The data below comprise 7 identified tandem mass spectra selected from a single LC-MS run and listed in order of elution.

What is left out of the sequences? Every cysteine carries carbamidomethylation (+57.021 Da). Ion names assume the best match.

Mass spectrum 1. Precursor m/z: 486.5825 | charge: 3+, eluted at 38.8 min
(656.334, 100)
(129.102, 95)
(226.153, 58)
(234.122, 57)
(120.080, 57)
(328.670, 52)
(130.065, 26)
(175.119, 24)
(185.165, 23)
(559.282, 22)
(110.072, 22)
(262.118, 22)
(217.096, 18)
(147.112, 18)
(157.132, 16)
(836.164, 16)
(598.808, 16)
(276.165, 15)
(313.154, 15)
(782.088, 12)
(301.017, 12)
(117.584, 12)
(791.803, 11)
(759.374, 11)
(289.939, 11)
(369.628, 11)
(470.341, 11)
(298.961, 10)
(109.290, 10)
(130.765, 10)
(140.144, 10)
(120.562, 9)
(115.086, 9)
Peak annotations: 175.119 y1 +R | 276.165 y2 +T | 559.282 y5 +PGE | 656.334 y6 +P | 328.670 y6^2 | 598.808 y11^2 | 262.118 b2 +NF | 234.122 a2 | 226.153 internal PK | 120.080 immonium F
Candidates, best first:
1. NFLSDPKPPGETR, probable, 90%
Mods: none
Elemental formula: C64H100N18O21
Calculated mass: 1456.7310 Da
From protein: Glycosyltransferase 2-like domain-containing protein (NITMOv2_3494, A0A0K2GG15)
Species: Nitrospira moscoviensis
Observed mass: 1456.726 Da

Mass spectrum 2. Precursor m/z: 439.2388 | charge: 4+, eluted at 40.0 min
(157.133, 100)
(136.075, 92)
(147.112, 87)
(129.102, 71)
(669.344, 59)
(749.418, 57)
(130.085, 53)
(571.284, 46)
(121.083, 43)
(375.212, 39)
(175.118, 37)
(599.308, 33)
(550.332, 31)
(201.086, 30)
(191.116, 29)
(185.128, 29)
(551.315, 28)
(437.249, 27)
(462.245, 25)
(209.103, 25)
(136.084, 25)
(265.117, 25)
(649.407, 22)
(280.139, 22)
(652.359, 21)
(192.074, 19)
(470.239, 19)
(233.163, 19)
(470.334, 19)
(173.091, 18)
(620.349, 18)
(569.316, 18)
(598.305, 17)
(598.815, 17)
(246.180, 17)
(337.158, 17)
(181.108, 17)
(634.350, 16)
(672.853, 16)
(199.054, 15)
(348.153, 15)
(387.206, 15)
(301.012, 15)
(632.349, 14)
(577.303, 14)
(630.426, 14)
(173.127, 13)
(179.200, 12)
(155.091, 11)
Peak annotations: 147.112 y1 +K | 246.180 y2 +V | 551.315 y5 +GTF | 652.359 y6 +T | 749.418 y7 +P | 375.212 y7^2 | 129.102 y1-18 | 130.085 y1-17 | 634.350 y6-18 | 191.116 a2 | 280.139 internal AAH | 337.158 internal AHQ
Candidates, best first:
1. FAAHQLVTHPTGTFVK, probable, 90%
Mods: none
Elemental formula: C82H124N22O21
Calculated mass: 1752.9311 Da
From protein: Lipopolysaccharide core biosynthesis glycosyltransferase KdtX (kdtX, A0A0K2GG56)
Species: Nitrospira moscoviensis
Observed mass: 1752.926 Da

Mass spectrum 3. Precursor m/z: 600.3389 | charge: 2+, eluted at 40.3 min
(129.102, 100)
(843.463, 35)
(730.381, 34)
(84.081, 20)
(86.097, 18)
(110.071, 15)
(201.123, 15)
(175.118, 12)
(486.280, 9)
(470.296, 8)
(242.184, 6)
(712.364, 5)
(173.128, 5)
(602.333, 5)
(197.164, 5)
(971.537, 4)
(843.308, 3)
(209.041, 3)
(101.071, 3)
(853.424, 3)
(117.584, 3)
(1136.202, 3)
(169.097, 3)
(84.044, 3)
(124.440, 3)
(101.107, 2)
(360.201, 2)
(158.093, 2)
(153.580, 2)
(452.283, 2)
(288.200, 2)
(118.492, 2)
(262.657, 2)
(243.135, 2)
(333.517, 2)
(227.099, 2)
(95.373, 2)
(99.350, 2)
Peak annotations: 175.118 y1 +R | 288.200 y2 +L | 730.381 y7 | 843.463 y8 +I | 486.280 y9^2 +K | 470.296 b4 | 158.093 y1-17 | 712.364 y7-18 | 452.283 b4-18 | 201.123 a2 | 242.184 internal LK | 243.135 internal IE | 84.044 immonium E-18 | 84.081 immonium K-17 | 86.097 immonium L/I | 101.107 immonium K
Candidates, best first:
1. DLKIEGAANLR, secure, 99%
Mods: none
Elemental formula: C51H90N16O17
Calculated mass: 1198.6670 Da
From protein: Transcription termination factor Rho (rho, A0A0K2G8R5)
Species: Nitrospira moscoviensis
Observed mass: 1198.663 Da

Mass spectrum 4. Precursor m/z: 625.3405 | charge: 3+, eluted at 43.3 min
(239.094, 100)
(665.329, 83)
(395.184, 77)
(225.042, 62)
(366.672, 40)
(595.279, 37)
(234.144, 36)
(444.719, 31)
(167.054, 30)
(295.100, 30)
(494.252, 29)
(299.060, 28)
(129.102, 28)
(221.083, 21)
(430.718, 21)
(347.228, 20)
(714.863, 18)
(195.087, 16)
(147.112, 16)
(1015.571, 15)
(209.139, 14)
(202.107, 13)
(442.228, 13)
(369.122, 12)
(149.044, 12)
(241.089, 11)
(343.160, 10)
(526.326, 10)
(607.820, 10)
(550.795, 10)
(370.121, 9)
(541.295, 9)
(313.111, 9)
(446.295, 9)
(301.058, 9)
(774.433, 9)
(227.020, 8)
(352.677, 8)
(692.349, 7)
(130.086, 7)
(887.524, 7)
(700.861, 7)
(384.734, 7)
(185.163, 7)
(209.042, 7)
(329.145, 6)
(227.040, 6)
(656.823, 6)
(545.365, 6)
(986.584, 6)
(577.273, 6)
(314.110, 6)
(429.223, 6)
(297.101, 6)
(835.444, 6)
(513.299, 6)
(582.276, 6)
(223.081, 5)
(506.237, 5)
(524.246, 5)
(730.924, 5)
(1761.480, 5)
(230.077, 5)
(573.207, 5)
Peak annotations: 147.112 y1 +K | 234.144 y2 +S | 347.228 y3 +I | 446.295 y4 +V | 545.365 y5 +V | 774.433 y7 +ND | 887.524 y8 +L | 986.584 y9 +V | 195.087 b2 +HG | 524.246 b5 +ETV | 595.279 b6 +A | 366.672 b7^2 +H | 395.184 b8^2 +G | 444.719 b9^2 +V | 494.252 b10^2 +V | 550.795 b11^2 +L | 607.820 b12^2 +N | 665.329 b13^2 +D | 714.863 b14^2 +V | 129.102 y1-18 | 130.086 y1-17 | 506.237 b5-18 | 577.273 b6-18 | 230.077 internal ND | 329.145 internal NDV | 343.160 internal LND | 442.228 internal VLND
Candidates, best first:
1. HGETVAHGVVLNDVVISK, secure, 99%
Mods: none
Elemental formula: C82H136N24O26
Calculated mass: 1873.0058 Da
From protein: NAD kinase (ppnK, A0A0K2GC27)
Species: Nitrospira moscoviensis
Observed mass: 1873.000 Da

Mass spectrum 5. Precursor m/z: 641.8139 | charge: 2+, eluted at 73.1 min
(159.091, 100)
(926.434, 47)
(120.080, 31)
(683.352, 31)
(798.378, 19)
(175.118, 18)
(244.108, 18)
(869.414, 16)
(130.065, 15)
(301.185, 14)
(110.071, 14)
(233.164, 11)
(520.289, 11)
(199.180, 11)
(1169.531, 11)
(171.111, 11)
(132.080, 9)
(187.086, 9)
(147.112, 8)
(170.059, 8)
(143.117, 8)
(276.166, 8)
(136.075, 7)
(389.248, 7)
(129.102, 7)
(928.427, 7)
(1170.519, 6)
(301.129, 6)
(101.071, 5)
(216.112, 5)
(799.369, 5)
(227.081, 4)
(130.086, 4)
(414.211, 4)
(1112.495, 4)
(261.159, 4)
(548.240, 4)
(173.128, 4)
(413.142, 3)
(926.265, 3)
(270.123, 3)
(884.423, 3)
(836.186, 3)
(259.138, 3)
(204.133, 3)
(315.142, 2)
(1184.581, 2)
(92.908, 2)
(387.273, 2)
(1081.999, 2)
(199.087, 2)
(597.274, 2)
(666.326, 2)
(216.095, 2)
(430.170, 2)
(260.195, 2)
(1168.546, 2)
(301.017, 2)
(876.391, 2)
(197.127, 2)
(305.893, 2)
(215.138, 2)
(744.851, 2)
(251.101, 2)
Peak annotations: 175.118 y1 +R | 276.166 y2 +T | 389.248 y3 +L | 520.289 y4 +M | 683.352 y5 +Y | 798.378 y6 +D | 869.414 y7 +A | 926.434 y8 +G | 1169.531 y10 +GW | 171.111 b2 +LG | 414.211 b4 +WG | 259.138 y2-17 | 666.326 y5-17 | 143.117 a2 | 197.127 internal LT-18 | 215.138 internal LT | 216.112 internal GW-28 | 244.108 internal GW | 301.129 internal GWG | 315.142 internal WGA | 430.170 internal WGAD | 136.075 immonium Y | 159.091 immonium W
Candidates, best first:
1. LGWGADYMLTR, secure, 99%
Mods: none
Elemental formula: C58H87N15O16S
Calculated mass: 1281.6176 Da
From protein: Outer membrane protein beta-barrel domain-containing protein (NITMOv2_0306, A0A0K2G798)
Species: Nitrospira moscoviensis
Observed mass: 1281.613 Da

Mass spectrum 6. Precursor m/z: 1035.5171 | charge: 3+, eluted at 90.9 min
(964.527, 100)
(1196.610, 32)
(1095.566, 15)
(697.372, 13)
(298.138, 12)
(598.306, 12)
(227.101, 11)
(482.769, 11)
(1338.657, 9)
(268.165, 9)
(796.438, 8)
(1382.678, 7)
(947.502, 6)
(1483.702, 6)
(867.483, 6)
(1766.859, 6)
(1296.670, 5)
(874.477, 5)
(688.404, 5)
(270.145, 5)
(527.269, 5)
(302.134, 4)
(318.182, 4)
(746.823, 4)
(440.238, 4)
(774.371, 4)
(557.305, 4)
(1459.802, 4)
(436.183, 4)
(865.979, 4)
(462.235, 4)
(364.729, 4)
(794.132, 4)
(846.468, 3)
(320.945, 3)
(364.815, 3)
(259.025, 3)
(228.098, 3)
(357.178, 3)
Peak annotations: 440.238 y4 | 527.269 y5 +S | 598.306 y6 +A | 697.372 y7 +V | 796.438 y8 +V | 867.483 y9 +A | 964.527 y10 +P | 482.769 y10^2 | 1095.566 y11 +M | 1196.610 y12 +T | 1766.859 y18 | 462.235 b4 | 688.404 b6 +LL | 874.477 b7 +W | 1338.657 b11 | 947.502 y10-17 | 298.138 b3-17 | 557.305 b5-18 | 774.371 b13-17^2 | 227.101 internal PE | 268.165 internal PAV | 302.134 internal SVD | 318.182 internal GFL
Candidates, best first:
1. EKGFLLWSVDYPEASSVTMPAVVASGHAR, probable, 90%
Mods: none
Elemental formula: C140H214N36O42S
Calculated mass: 3103.5437 Da
From protein: precorrin-2 dehydrogenase (NITMOv2_1745, A0A0K2GB39)
Species: Nitrospira moscoviensis
Observed mass: 3103.529 Da

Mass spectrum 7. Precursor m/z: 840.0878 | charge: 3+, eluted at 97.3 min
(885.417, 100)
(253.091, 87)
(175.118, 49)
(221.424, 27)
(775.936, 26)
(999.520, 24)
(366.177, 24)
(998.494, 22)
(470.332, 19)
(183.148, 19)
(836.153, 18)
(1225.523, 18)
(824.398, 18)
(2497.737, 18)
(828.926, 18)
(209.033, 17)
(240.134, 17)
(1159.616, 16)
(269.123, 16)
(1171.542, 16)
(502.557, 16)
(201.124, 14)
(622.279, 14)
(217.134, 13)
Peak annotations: 175.118 y1 +R | 885.417 y7 | 998.494 y8 +I | 253.091 b2 +DH | 366.177 b3 +L | 622.279 b6 +ANA
Candidates, best first:
1. DHLANATIITFWHIPWPNSER, probable, 90%
Mods: none
Elemental formula: C117H168N32O31
Calculated mass: 2517.2553 Da
From protein: Alpha,alpha-trehalose-phosphate synthase (UDP-forming) (NITMOv2_2494, A0A0K2GE99)
Species: Nitrospira moscoviensis
Observed mass: 2517.242 Da

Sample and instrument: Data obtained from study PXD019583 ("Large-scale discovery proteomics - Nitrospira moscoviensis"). Sample species: Nitrospira moscoviensis. Sample details: run type: fraction series; strain: M-1; genome: NZ_CP011801.1; material: cells; medium: NOB mineral salts medium with nitrite; setting: membrane bioreactor, steady state; extract: soluble protein fraction, high pH reversed-phase fractionated; fraction: high pH fraction 8. The sample was digested using trypsin. MS/MS acquired on Q Exactive.